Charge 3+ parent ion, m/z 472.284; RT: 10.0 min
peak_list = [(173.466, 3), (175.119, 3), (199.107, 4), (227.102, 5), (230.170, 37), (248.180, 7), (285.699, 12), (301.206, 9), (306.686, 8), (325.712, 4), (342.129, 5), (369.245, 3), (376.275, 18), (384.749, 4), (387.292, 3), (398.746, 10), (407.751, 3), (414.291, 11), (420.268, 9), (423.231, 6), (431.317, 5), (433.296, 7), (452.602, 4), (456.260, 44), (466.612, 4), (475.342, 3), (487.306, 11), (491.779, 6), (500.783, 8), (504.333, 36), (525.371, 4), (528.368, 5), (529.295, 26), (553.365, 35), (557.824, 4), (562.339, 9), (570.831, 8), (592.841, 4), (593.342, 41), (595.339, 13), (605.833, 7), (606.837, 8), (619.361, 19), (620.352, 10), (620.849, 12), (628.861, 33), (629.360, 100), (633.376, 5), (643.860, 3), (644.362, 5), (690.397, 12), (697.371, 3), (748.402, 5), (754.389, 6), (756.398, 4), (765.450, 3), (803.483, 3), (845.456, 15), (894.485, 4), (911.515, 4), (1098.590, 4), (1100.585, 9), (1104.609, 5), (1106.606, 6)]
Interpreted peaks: y1 +K[TMT6plex] = 376.28 | y2 +Q = 504.33 | y3 +N[Deamidated] = 619.36 | y4 +E = 748.40 | y5 +P = 845.46 | y5^2 = 423.23 | y7^2 +LR = 557.82 | b1 +[TMT6plex]-A = 301.21 | b2 +L = 414.29 | b3^2 +R = 285.70 | b5^2 +PE = 398.75 | b6 +N[Deamidated] = 911.52 | b6^2 = 456.26 | y2-NH3 = 487.31 | b3-NH3 = 553.37 | b4-NH3^2 = 325.71 | b6-NH3 = 894.49 | parent-NH3^3 = 466.61 | internal PEN[Deamidated] = 342.13 | whole tag = 230.17
Interpretation: [TMT6plex]-ALRPEN[Deamidated]QK[TMT6plex]
P(correct): 99%
Mods: a TMT 6/10/11-plex tag on the N-terminus, deamidation on N6 and a TMT 6/10/11-plex tag on K8
Formula: C56[13C]8H109N15[15N]2O18
Matched intensity: 40%
Bond coverage: 7 of 7
From protein: Ketol-acid reductoisomerase, mitochondrial (CTHT_0051680, G0SDG3)
Species: Chaetomium thermophilum
Neutral mass: 1413.830 Da

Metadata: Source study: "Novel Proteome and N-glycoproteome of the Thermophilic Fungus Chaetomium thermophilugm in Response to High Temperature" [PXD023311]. Sample organism: Thermochaetoides thermophila. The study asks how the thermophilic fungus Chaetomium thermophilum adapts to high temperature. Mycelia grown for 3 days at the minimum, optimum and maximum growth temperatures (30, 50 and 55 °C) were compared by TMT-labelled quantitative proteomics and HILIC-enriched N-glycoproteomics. Sample conditions: strain: CGMCC 3.17990; material: mycelium; medium: CCM medium; time: 3 days growth; temperature: 30, 50 and 55 °C mixed in one TMT set; fraction: 17. Proteins were cut into peptides with trypsin. Precursors were fragmented using HCD; instrument: Q Exactive Plus.